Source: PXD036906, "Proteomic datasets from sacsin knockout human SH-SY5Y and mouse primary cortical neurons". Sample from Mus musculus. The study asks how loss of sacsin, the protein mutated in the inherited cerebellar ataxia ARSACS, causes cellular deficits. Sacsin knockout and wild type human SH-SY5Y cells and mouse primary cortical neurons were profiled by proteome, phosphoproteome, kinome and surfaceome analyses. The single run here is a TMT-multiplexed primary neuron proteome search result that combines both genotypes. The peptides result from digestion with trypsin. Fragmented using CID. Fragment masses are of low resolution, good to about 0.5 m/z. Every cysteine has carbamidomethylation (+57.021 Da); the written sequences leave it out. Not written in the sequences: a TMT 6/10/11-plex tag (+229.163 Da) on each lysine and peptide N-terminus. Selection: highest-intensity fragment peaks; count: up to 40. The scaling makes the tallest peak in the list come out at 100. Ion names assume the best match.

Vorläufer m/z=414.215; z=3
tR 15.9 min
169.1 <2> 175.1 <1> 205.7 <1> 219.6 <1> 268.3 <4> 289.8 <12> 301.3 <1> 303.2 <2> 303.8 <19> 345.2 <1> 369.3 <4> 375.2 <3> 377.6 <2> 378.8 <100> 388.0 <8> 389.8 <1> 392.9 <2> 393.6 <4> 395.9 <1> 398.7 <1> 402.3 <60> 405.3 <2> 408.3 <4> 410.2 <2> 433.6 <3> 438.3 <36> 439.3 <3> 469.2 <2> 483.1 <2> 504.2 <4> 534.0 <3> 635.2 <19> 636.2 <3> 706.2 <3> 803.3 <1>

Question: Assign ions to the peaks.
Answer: 375.2: y3 +AER | 504.2: y4 +E | 635.2: y5 +M | 706.2: y6 +A | 402.3: y7^2 +P | 438.3: b2 +AH | 268.3: b3^2 +P | 303.8: b4^2 +A | 369.3: b5^2 +M | 433.6: b6^2 +E | 534.0: b8^2 +AE | 408.3: p-H2O^3 | 439.3: b2 13C | 636.2: y5 13C

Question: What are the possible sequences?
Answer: AHPAMEAER (very strong)

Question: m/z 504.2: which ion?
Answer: You are looking at y4 at m/z 504.2, which corresponds to the last 4 residues (EAER), charge 1+.